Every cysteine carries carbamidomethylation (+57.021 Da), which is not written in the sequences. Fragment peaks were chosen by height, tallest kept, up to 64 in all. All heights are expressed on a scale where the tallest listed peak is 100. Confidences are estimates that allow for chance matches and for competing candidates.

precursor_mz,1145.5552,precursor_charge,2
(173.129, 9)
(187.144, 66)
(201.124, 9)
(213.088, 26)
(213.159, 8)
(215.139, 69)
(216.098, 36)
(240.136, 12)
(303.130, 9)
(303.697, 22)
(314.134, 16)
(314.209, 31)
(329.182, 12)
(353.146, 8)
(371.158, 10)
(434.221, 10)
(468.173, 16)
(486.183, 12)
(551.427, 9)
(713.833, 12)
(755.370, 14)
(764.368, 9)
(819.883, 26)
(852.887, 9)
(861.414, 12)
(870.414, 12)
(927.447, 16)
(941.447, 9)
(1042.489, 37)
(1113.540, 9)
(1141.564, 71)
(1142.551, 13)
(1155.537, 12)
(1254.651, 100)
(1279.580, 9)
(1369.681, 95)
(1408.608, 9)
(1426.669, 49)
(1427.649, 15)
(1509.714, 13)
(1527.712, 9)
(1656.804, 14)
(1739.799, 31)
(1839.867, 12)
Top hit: TIVFNTNHDVLDGTETVISGAS
Posterior probability: 90%
Molecular formula: C98H156N26O37
Mass error: -7.3 ppm
Backbone bonds with an ion: 10 of 21
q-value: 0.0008
Organism: Streptococcus mutans
Cleavage: one end was not made by the enzyme
Assignments:
ion	m/z
y5	434.221
b2	215.139
b3	314.209
b9	1042.489
b10	1141.564
b11	1254.651
b12	1369.681
b13	1426.669
b14^2	764.368
b15	1656.804
y3-H2O	216.098
y4-H2O	303.130
b14-H2O	1509.714
b14-H2O^2	755.370
b15-H2O^2	819.883
b16-H2O	1739.799
b16-H2O^2	870.414
b17-NH3	1839.867
a2	187.144
internal TV-CO	173.129
internal TV	201.124
internal IV	213.159
internal ISGA	329.182

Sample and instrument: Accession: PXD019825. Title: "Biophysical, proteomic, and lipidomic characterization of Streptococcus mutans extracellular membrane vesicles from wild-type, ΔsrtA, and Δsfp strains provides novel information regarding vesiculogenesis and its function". Organism(s): Streptococcus mutans serotype C. Sample conditions: material: cytoplasmic membrane; medium: Terleckyj defined medium; genotype: sfp deletion. The enzyme used for digestion was trypsin. Instrument | Q Exactive HF.